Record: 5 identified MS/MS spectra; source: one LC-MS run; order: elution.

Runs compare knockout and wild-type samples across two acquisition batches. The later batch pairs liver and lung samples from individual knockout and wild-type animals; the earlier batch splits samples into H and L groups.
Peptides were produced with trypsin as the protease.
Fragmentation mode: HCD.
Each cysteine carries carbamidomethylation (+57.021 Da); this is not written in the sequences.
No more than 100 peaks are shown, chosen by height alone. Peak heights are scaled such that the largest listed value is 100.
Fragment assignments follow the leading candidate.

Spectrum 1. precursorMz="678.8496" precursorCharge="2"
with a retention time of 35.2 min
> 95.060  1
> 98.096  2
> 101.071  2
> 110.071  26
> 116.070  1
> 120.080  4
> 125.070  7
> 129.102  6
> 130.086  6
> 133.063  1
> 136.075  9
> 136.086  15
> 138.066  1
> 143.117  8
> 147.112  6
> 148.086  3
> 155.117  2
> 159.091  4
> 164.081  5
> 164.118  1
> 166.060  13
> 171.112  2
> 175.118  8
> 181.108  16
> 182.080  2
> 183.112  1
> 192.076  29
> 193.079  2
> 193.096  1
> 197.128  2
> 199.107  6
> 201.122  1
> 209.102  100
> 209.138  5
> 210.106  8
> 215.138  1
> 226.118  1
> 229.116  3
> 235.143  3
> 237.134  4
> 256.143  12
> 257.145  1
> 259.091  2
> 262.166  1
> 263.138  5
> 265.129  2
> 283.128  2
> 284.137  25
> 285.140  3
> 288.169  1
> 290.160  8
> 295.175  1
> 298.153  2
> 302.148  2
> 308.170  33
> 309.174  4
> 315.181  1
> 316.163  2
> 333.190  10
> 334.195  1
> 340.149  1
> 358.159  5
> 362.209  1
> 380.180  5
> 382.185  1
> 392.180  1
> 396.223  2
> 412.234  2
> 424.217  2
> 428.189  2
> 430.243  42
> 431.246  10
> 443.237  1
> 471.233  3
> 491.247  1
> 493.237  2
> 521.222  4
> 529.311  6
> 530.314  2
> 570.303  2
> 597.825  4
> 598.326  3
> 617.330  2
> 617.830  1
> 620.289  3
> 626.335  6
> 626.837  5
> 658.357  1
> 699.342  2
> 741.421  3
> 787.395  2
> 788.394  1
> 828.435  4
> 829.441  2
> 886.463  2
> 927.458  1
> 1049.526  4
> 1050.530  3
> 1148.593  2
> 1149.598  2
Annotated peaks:
imm H 110.071
y1-H2O 129.102
y1-NH3 130.086
imm Y 136.075
y1 147.112
imm W 159.091
a2 181.108
int VP 197.128
int VE-CO 201.122
b2 209.102
int HV-CO 209.138
b2+i 210.106
int VE 229.116
int VY-CO 235.143
int HV 237.134
int PW-CO 256.143
int PW-CO+i 257.145
int EE 259.091
int VY 263.138
int PW 284.137
int PW+i 285.140
b3-H2O 290.160
b3 308.170
b3+i 309.174
y2-H2O 315.181
y2-NH3 316.163
y2 333.190
y2+i 334.195
int VEE-H2O 340.149
int VEE 358.159
int VYV 362.209
int YVE 392.180
y3-H2O 412.234
y3 430.243
y3+i 431.246
a4 443.237
b4 471.233
int VYVE 491.247
int YVEE 521.222
y4 529.311
y4+i 530.314
b5 570.303
y5 658.357
b6 699.342
y6 787.395
y6+i 788.394
y7 886.463
b8 927.458
y8 1049.526
y8+i 1050.530
y9 1148.593
y9+i 1149.598
First choice: AHVYVEEVPWK
Estimated confidence: very strong, 99%

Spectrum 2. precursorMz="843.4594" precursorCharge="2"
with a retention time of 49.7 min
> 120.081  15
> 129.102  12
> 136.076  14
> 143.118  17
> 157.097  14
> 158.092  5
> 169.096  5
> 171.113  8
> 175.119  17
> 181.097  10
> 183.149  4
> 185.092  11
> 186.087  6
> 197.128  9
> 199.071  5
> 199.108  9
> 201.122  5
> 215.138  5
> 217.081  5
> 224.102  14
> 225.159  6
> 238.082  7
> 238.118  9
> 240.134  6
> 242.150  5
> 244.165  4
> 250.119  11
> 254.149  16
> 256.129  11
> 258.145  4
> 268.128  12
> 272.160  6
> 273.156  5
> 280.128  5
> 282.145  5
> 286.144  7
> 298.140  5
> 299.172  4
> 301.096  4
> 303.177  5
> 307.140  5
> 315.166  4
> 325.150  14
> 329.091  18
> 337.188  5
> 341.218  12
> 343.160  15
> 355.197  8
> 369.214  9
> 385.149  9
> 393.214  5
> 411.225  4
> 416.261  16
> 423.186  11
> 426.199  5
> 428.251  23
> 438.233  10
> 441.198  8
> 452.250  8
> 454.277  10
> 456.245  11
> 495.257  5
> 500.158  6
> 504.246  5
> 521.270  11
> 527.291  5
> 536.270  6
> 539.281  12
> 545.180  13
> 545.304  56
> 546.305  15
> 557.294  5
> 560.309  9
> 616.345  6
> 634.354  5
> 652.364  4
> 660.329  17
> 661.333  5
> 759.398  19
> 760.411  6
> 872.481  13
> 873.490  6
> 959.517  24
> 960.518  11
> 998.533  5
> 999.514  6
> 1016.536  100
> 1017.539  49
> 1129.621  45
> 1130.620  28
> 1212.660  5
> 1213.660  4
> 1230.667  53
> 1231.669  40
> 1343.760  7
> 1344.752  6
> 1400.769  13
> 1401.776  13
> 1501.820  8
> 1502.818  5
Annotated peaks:
int GL-CO 143.118
a2 157.097
y1-NH3 158.092
int GL 171.113
y1 175.119
int PT-H2O 181.097
b2 185.092
int LT-H2O 197.128
int PT 199.108
int SL 201.122
int LT 215.138
int PTG-H2O 238.118
int IQ 242.150
int TGL-H2O 254.149
int PTG 256.129
a3 258.145
b3-H2O 268.128
int TGL 272.160
y2 303.177
a4 315.166
b4-H2O 325.150
b4 343.160
int PTGL 369.214
y3 416.261
a5 428.251
b5-H2O 438.233
b5 456.245
y4-H2O 527.291
b6-H2O 539.281
y4 545.304
y4+i 546.305
b6 557.294
b7-H2O 652.364
y5 660.329
y5+i 661.333
y6 759.398
y7 872.481
y7+i 873.490
y8 959.517
y8+i 960.518
y9-H2O 998.533
y9-NH3 999.514
y9 1016.536
y9+i 1017.539
y10 1129.621
y10+i 1130.620
y11-H2O 1212.660
y11-H2O+i 1213.660
y11 1230.667
y11+i 1231.669
y12 1343.760
y12+i 1344.752
y13 1400.769
y13+i 1401.776
y14 1501.820
y14+i 1502.818
First choice: SPTGLTLGSLVDEIQR
Estimated confidence: very strong, 99%

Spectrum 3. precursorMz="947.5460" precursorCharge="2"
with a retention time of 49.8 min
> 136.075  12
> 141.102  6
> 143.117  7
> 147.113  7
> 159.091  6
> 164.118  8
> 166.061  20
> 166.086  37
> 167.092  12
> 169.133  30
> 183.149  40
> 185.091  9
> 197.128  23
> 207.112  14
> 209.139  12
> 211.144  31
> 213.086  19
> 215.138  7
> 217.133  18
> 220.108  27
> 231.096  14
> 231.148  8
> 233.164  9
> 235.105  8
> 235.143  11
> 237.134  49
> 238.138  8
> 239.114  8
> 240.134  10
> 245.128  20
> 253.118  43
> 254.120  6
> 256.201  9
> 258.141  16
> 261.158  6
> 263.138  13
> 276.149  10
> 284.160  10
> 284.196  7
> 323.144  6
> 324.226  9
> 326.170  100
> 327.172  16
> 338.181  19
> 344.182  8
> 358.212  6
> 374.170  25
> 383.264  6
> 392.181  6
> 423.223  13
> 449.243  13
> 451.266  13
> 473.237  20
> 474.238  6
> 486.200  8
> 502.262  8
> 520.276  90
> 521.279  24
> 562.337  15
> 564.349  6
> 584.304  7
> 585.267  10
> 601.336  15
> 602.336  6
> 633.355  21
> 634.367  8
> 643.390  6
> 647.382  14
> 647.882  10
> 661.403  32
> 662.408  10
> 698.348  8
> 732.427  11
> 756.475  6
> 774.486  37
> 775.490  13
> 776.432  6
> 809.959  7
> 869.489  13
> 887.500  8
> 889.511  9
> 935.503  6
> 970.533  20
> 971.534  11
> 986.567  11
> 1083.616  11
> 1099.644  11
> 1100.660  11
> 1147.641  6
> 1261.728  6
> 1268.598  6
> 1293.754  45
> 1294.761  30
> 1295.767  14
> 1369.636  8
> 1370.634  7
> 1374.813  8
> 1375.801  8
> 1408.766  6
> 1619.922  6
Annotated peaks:
y1 147.113
y2-H2O 258.141
int PLI 324.226
int PLD 326.170
int PLD+i 327.172
int THV 338.181
int FPL 358.212
int PFE 374.170
y3 423.223
int ITHV 451.266
int FPLD 473.237
int FPLD+i 474.238
y4-H2O 502.262
y4 520.276
y4+i 521.279
int PLITH 562.337
b5-NH3 584.304
b5 601.336
b5+i 602.336
y5 633.355
y11²⁺ 647.382
y11²⁺+i 647.882
int PLITHV 661.403
int PLITHV+i 662.408
y6 732.427
y7 869.489
y8 970.533
y8+i 971.534
y9 1083.616
b11 1261.728
y11 1293.754
y11+i 1294.761
y11+2i 1295.767
b12 1374.813
First choice: KFPLDPLITHVLPFEK
Estimated confidence: very strong, 99%

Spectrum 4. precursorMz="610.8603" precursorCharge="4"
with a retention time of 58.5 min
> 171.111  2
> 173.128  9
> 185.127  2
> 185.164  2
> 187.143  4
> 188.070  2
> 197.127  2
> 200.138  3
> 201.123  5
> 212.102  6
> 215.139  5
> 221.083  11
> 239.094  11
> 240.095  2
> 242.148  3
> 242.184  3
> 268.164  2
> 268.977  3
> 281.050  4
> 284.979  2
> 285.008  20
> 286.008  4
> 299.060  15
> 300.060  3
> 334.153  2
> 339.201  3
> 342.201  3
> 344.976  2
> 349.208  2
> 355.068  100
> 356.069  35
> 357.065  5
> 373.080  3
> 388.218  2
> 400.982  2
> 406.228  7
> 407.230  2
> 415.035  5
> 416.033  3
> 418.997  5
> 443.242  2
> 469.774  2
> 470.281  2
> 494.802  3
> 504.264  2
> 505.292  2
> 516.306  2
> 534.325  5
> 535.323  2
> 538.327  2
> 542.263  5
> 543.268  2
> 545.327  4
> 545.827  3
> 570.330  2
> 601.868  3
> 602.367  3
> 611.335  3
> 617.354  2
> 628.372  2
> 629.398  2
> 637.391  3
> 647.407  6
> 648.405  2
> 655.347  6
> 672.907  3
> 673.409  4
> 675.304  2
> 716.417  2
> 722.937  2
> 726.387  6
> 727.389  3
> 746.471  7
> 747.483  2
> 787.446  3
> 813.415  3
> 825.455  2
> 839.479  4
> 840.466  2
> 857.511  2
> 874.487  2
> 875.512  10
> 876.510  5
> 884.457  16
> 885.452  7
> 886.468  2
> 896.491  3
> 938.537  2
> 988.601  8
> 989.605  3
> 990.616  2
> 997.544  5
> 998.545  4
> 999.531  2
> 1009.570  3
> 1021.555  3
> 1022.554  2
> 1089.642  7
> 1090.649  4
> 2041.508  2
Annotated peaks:
b3-H2O 212.102
int VAA 242.148
int LEV 342.201
y3 349.208
y4-H2O 388.218
y4 406.228
y4+i 407.230
y9²⁺ 494.802
y5-H2O 516.306
y5 534.325
y10²⁺ 545.327
y10²⁺+i 545.827
b6 570.330
y11²⁺ 601.868
y11²⁺+i 602.367
y12-H2O²⁺ 628.372
y6-H2O 629.398
y12²⁺ 637.391
y6 647.407
y6+i 648.405
y13²⁺ 672.907
y13²⁺+i 673.409
y7 746.471
b17-NH3²⁺ 839.479
y8-H2O 857.511
y8 875.512
y8+i 876.510
b9 884.457
y9 988.601
y9+i 989.605
y9+2i 990.616
b10 997.544
b10+i 998.545
b20-NH3²⁺ 1009.570
y10 1089.642
y10+i 1090.649
First choice: ASAIARQADIVAALTLEVLKGTTK
Estimated confidence: very strong, 99%

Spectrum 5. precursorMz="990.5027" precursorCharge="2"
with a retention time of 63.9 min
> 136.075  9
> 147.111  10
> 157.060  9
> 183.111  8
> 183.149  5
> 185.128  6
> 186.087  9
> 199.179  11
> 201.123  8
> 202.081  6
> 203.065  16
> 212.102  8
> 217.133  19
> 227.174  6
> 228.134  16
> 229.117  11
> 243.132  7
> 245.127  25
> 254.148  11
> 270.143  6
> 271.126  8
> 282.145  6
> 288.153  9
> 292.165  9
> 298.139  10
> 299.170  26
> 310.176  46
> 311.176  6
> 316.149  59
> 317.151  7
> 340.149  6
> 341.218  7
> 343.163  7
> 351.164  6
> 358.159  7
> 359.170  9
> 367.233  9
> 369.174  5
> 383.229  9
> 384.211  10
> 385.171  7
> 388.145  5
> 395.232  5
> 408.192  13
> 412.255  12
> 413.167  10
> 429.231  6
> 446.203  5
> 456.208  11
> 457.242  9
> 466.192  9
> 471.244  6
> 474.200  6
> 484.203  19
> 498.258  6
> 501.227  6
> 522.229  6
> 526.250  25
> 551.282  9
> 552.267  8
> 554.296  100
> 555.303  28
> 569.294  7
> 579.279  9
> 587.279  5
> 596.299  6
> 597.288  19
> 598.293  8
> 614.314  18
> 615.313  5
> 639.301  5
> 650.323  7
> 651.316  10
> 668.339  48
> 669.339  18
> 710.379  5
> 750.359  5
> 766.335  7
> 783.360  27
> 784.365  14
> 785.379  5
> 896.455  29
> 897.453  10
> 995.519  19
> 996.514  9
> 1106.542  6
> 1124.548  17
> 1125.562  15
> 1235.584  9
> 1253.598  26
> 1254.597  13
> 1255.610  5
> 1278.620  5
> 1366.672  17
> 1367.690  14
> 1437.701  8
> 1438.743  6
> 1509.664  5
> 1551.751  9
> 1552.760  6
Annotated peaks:
imm Y 136.075
y1 147.111
int AL 185.128
int NA 186.087
int LL-CO 199.179
int DL-CO 201.123
b2 203.065
int NP 212.102
int PF-CO 217.133
int LL 227.174
int LN 228.134
int DL 229.117
int LE 243.132
int PF 245.127
a3 288.153
y2-H2O 292.165
b3-H2O 298.139
int LNA 299.170
y2 310.176
b3 316.149
b3+i 317.151
int EEV-H2O 340.149
int LLN 341.218
int EEV 358.159
int NPF 359.170
int PFY 408.192
int LLNA 412.255
b4 429.231
y3 457.242
int LEEV 471.244
y8²⁺ 498.258
int NPFY 522.229
b5-NH3 526.250
y4 554.296
y4+i 555.303
b6-H2O 596.299
b6-NH3 597.288
b6-NH3+i 598.293
b6 614.314
b6+i 615.313
y5-NH3 651.316
y5 668.339
y5+i 669.339
b7-NH3 710.379
y6-NH3 766.335
y6 783.360
y6+i 784.365
y7 896.455
y7+i 897.453
y8 995.519
y8+i 996.514
y9-H2O 1106.542
y9 1124.548
y10-H2O 1235.584
y10 1253.598
y10+i 1254.597
y10+2i 1255.610
y11 1366.672
y12 1437.701
y13 1551.751
y13+i 1552.760
First choice: SDLLNALEEVIDNPFYK
Estimated confidence: very strong, 99%